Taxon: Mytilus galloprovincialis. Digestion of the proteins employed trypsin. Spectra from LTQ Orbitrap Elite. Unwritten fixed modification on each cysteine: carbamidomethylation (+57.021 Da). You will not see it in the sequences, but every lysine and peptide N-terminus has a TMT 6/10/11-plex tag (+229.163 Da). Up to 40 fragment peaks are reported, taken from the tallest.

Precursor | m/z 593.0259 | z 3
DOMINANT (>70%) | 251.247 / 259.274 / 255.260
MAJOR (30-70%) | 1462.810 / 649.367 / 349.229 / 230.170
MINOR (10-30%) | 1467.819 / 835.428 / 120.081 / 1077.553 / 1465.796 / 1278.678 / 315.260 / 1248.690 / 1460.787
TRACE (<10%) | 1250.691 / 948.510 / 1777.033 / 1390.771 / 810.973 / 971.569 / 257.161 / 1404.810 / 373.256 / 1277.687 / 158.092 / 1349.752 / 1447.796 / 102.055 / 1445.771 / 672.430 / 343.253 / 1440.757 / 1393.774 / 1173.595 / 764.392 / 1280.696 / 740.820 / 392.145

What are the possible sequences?
IKELADFEVVR
Certainty: confident, 99%
Not ruled out: -

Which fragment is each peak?
373.256 y3, 649.367 y5, 764.392 y6, 835.428 y7, 948.510 y8, 1077.553 y9, 343.253 b1, 1404.810 b8, 158.092 y1-NH3, 257.161 y2-NH3, 315.260 a1, 392.145 internal DFE, 102.055 imm(E), 120.081 imm(F), 230.170 intact tag

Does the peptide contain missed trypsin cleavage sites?
n = 1; after K2.

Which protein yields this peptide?
EML-like second beta-propeller domain-containing protein (MGAL_10B092170B, A0A8B6GWZ7), residues 609 to 619 (not unique: other genes encoding it, 1).